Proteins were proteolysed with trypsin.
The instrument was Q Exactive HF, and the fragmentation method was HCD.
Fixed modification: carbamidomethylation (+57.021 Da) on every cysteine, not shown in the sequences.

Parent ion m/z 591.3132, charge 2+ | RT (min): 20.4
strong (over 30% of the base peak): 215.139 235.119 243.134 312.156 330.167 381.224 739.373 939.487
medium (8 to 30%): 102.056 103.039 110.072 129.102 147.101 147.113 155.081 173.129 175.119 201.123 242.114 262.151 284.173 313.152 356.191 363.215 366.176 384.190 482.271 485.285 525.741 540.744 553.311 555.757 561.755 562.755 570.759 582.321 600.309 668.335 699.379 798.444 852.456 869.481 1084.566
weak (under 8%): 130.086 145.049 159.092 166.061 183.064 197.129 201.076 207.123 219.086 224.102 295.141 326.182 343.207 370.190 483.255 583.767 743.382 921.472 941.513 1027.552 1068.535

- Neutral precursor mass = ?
  The value is 1180.612 Da, the product of (m/z − 1.00728) and 2.

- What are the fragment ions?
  [(175.119, "y1 +R"), (343.207, "y3 +PA"), (485.285, "y5 +AA"), (600.309, "y6 +D"), (699.379, "y7 +V"), (798.444, "y8 +V"), (869.481, "y9 +A"), (1027.552, "y11 +SA"), (1084.566, "y12 +G"), (155.081, "b2 +PG"), (242.114, "b3 +S"), (313.152, "b4 +A"), (384.190, "b5 +A"), (483.255, "b6 +V"), (582.321, "b7 +V"), (326.182, "y3-NH3"), (852.456, "y9-NH3"), (224.102, "b3-H2O"), (295.141, "b4-H2O"), (366.176, "b5-H2O"), (356.191, "a5")]

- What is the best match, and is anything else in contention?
  PGSAAVVDAAPAR (0.90)

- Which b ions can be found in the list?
  b2, b3, b4, b5, b6 and b7.